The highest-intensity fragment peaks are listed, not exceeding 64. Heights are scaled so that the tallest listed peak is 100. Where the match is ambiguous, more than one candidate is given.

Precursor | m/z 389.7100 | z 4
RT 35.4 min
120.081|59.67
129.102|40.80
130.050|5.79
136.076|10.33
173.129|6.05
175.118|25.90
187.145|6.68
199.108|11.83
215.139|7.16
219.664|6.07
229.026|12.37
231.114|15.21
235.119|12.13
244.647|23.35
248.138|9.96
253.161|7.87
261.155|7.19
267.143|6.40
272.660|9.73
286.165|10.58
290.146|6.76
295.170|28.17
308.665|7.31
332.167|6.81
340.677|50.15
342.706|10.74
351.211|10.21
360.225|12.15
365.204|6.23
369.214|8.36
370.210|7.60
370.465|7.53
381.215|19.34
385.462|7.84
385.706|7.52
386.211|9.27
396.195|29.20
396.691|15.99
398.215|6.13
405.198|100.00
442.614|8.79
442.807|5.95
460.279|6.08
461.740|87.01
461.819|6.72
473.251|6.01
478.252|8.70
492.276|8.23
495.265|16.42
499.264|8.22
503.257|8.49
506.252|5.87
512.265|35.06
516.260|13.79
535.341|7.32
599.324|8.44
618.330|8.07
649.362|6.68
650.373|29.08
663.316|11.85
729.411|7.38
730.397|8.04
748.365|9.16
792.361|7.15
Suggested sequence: KKEFTLEFSRDR - confident, 99%
Theoretical neutral mass: 1554.8154 Da | Error: -2.9 ppm | Backbone bonds with an ion: 8 of 11 | Order taken from the database: E3-F4, S9-R10
Peak identities: {"immonium F": 120.081, "b2²⁺": 129.102, "y1": 175.118, "int. TL-CO": 187.145, "int. TL": 215.139, "y4²⁺": 267.143, "y2": 290.146, "y5-NH3²⁺": 332.167, "y5²⁺": 340.677, "b3-NH3": 369.214, "y6-H2O²⁺": 396.195, "y6²⁺": 405.198, "y7²⁺": 461.740, "y8-H2O²⁺": 503.257, "y8²⁺": 512.265, "y5-NH3": 663.316, "y6-NH3": 792.361}

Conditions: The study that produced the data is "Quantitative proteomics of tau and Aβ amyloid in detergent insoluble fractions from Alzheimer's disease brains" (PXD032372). The biological source of the sample is Homo sapiens. Experimental condition: material: frontal cortex; clinical group: Alzheimer's disease. Proteolysis: Lys-N. Fragmentation by HCD; spectra measured on Orbitrap Eclipse.